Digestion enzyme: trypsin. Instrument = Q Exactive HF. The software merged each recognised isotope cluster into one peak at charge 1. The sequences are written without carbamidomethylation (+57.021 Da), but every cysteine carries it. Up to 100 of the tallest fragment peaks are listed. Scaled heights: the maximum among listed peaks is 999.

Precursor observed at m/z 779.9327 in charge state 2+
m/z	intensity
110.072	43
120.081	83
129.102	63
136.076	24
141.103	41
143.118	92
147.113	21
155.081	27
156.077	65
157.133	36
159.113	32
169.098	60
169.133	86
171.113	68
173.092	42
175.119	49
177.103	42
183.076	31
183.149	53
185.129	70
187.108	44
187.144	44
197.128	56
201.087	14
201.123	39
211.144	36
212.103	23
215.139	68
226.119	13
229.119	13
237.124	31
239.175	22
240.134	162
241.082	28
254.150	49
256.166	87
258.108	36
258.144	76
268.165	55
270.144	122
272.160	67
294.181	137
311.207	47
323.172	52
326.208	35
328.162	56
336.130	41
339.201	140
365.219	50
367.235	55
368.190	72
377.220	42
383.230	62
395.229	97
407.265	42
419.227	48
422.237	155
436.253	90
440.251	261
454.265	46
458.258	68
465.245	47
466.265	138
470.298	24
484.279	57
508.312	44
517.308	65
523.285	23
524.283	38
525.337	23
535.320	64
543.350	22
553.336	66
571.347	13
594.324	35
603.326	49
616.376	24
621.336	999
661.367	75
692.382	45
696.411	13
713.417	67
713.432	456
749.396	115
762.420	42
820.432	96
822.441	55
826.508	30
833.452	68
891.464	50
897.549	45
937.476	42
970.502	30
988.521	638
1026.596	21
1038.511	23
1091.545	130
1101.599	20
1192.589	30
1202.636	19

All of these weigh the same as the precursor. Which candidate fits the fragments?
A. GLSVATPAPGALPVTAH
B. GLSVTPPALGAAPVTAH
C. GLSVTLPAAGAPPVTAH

C

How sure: near certain, 99%
Peak assignments: y1 at 156.077 | y3 at 328.162 | y5 at 524.283 | y6 at 621.336 | y7 at 692.382 | y8 at 749.396 | y9 at 820.432 | y10 at 891.464 | y11 at 988.521 | y12 at 1101.599 | y13 at 1202.636 | b2 at 171.113 | b3 at 258.144 | b5 at 458.258 | b6 at 571.347 | y6-H2O at 603.326 | y11-H2O at 970.502 | b3-H2O at 240.134 | b4-H2O at 339.201 | b5-H2O at 440.251 | b6-H2O at 553.336 | a2 at 143.118 | a6 at 543.350 | internal PA-CO at 141.103 | internal TA-H2O at 155.081 | internal SV-CO at 159.113 | internal PA at 169.098 | internal PV-CO at 169.133 | internal TA at 173.092 | internal LP-CO at 183.149 | internal SV at 187.108 | internal TL-CO at 187.144 | internal PV at 197.128 | internal LS at 201.123 | internal LP at 211.144 | internal TL at 215.139 | internal GAP at 226.119 | internal VTA-H2O at 254.150 | internal VTA at 272.160 | internal PPV at 294.181 | internal GAPP at 323.172 | internal APPV at 365.219 | internal PAAGA at 368.190 | internal TLPA at 383.230 | internal PPVT at 395.229 | internal PAAGAP at 465.245 | internal PPVTA at 466.265 | imm H at 110.072